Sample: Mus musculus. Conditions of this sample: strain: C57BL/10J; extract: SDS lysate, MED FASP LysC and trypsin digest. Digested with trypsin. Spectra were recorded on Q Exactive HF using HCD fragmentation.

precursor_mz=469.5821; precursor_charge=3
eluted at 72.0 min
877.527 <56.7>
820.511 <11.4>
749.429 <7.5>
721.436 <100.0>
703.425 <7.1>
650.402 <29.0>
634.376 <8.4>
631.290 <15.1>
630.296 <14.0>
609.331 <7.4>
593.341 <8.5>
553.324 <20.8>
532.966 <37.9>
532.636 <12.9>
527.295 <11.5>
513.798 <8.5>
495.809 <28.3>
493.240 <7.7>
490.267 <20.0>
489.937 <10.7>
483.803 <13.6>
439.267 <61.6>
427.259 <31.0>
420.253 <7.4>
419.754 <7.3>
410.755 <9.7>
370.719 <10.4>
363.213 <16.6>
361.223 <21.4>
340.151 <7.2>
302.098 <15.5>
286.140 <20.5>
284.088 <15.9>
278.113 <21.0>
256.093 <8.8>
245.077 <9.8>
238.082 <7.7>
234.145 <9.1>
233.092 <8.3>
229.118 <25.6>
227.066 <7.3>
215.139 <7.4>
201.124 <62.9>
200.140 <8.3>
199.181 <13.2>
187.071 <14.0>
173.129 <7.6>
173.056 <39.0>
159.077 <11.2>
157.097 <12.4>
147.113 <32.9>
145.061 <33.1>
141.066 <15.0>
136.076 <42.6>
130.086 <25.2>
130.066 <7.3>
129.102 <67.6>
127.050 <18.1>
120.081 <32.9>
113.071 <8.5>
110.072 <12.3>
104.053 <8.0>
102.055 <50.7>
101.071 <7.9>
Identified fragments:
| m/z | ion |
|---|---|
| 102.055 | E immonium |
| 120.081 | F immonium |
| 129.102 | y1-H2O+ |
| 130.086 | y1-NH3+ |
| 145.061 | a2+ |
| 147.113 | y1+ |
| 157.097 | internal-GV |
| 159.077 | internal-GE-CO |
| 173.056 | b2+ |
| 173.129 | internal-IS-CO |
| 187.071 | internal-GE |
| 201.124 | internal-IS |
| 227.066 | internal-ED-H2O |
| 229.118 | internal-DL |
| 234.145 | y2+ |
| 245.077 | internal-ED |
| 284.088 | b3-H2O+ |
| 286.140 | internal-DLG |
| 302.098 | b3+ |
| 361.223 | y6++ |
| 410.755 | y7++ |
| 439.267 | y8++ |
| 495.809 | y9++ |
| 553.324 | y10++ |
| 609.331 | y11-NH3++ |
| 650.402 | y5+ |
| 703.425 | y6-H2O+ |
| 721.436 | y6+ |
| 820.511 | y7+ |
| 877.527 | y8+ |
What it could be:
- N[+0.9840]GEDLGVAFRISK 98%
Modifications: deamidation on N1
Calculated mass: 1405.7201 Da
Mass error: +3.1 ppm
Intensity explained: 65%
Bond coverage: 9 of 12
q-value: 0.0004
Protein's organism: Mus musculus